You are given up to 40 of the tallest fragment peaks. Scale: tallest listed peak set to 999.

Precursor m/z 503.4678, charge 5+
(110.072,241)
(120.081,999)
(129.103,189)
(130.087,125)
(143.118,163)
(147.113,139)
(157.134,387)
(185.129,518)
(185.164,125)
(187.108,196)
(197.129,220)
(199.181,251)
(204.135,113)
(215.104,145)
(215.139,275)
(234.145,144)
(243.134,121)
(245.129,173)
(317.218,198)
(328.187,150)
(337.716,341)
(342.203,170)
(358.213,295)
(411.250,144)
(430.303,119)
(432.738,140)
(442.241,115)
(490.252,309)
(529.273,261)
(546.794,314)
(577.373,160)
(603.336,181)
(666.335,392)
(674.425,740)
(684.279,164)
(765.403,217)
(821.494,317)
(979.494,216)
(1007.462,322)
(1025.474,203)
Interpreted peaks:
| m/z | ion |
|---|---|
| 147.113 | y1+ |
| 234.145 | y2+ |
| 442.241 | y4+ |
| 529.273 | y5+ |
| 666.335 | y6+ |
| 765.403 | y7+ |
| 432.738 | y8++ |
| 979.494 | y9+ |
| 490.252 | y9++ |
| 546.794 | y10++ |
| 603.336 | y11++ |
| 243.134 | b2+ |
| 342.203 | b3+ |
| 1025.474 | b10+ |
| 129.103 | y1-H2O+ |
| 130.087 | y1-NH3+ |
| 1007.462 | b10-H2O+ |
| 215.139 | a2+ |
| 328.187 | int. LVD |
| 110.072 | Imm-H |
Call: ELVDTAHAMGIAVLLDVVHSHASK
Confidence: very high
Other contenders: none in contention
Modifications: none
Chemical formula: C110H181N31O34S
Theoretical neutral mass: 2512.3108 Da
Precursor error: -3.2 ppm
Cleavages seen: 13 of 23
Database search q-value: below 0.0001
Source protein: 1,4-alpha-glucan-branching enzyme (NCU05429, V5IQZ6)
Residues: 273-296
Precursor neutral mass: 2512.303 Da
Order taken from the database: E1-L2, D4-G10, I11-V13, H21-A22

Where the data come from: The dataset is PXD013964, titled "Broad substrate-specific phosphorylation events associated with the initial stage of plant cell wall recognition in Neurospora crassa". The sample is from Neurospora crassa. Sample details: strain: FGSC 2489; genotype: wild type; medium: Vogel's salts, pre-grown on 2% sucrose; treatment: D-galacturonic acid + L-rhamnose; dose: 1 mM each; time: 2 minute. The enzyme used for digestion was trypsin. Measurements were performed with Q Exactive as the instrument.